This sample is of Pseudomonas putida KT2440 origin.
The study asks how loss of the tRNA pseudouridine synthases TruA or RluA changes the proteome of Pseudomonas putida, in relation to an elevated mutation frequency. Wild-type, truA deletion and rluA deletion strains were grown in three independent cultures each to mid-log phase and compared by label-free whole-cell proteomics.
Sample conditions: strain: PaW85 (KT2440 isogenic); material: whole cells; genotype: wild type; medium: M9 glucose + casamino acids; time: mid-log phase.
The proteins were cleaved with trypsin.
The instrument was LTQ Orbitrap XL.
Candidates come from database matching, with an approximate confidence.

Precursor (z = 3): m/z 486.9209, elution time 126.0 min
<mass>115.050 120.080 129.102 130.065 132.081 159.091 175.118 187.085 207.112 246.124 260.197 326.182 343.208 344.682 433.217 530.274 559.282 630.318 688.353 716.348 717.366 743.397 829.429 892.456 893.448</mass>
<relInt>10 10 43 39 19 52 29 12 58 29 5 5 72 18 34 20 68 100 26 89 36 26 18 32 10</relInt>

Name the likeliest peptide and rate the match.
RFEPWLASEPAR 0.99

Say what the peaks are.
120.080 [imm F] | 159.091 [imm W] | 175.118 [y1] | 326.182 [y3-NH3] | 343.208 [y3] | 433.217 [b3] | 530.274 [b4] | 559.282 [y5] | 630.318 [y6] | 688.353 [a5] | 716.348 [b5] | 743.397 [y7] | 829.429 [b6]

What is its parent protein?
Ribosomal protein uL3 glutamine methyltransferase (prmB, Q88LV0), residues 117 to 128.

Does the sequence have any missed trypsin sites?
1, namely after R1.

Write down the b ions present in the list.
b3, b4, b5 and b6.